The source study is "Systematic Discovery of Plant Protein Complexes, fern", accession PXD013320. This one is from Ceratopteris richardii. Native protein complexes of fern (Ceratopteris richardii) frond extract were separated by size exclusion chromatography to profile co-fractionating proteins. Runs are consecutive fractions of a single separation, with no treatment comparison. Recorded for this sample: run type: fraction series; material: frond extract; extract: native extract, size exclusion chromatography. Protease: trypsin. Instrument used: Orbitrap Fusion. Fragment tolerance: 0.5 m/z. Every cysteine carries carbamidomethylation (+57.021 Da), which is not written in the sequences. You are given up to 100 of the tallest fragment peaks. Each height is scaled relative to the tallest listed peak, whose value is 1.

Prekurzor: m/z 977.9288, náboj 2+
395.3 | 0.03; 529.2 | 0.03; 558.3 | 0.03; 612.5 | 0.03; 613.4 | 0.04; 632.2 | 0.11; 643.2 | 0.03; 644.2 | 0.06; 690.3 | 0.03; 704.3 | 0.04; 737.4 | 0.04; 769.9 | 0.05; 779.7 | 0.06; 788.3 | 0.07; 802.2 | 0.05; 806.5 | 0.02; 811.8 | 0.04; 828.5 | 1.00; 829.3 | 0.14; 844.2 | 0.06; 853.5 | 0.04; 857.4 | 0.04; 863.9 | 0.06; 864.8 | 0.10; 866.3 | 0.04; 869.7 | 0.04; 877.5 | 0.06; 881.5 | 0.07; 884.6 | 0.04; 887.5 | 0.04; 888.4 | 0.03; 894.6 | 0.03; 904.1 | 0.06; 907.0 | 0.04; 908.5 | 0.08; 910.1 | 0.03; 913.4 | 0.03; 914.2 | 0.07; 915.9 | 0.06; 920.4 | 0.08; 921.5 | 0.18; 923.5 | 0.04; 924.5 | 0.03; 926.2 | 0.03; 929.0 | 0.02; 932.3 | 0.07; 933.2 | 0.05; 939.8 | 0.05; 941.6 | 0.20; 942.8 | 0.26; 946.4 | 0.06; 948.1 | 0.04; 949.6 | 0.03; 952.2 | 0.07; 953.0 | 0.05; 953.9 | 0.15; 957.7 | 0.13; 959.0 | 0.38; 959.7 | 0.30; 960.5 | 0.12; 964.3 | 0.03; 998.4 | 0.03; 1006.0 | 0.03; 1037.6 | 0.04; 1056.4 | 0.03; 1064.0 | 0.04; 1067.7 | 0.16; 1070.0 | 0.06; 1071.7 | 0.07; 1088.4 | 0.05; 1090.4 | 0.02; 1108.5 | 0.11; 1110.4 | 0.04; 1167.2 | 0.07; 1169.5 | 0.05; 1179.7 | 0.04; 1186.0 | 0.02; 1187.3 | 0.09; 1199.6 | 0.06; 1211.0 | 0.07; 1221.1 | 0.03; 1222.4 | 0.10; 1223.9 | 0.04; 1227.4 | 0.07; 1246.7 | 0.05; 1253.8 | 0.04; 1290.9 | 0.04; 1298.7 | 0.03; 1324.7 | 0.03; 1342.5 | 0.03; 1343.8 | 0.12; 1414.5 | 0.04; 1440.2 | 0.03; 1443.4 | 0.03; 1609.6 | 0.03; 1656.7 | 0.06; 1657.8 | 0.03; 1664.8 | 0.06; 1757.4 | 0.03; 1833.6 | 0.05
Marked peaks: y6 632.2; y12 1343.8; b7 612.5; b9 +SE 828.5; b10 +N 942.8; y5-NH3 558.3; b11-H2O 1071.7; b9 isotope 829.3
Best hit: EVAPGSASENM(+15.99)YAGNENAK
Estimated confidence: confident
Modifications: oxidation on M11
Monoisotopic mass: 1953.8374 Da
Precursor mass error: +2.9 ppm
Bonds covered: 4 of 18
Source protein: Glutathione hydrolase (KP509_10G003000, A0A8T2TYG3)
Residues: 151-169
Taxon: Ceratopteris richardii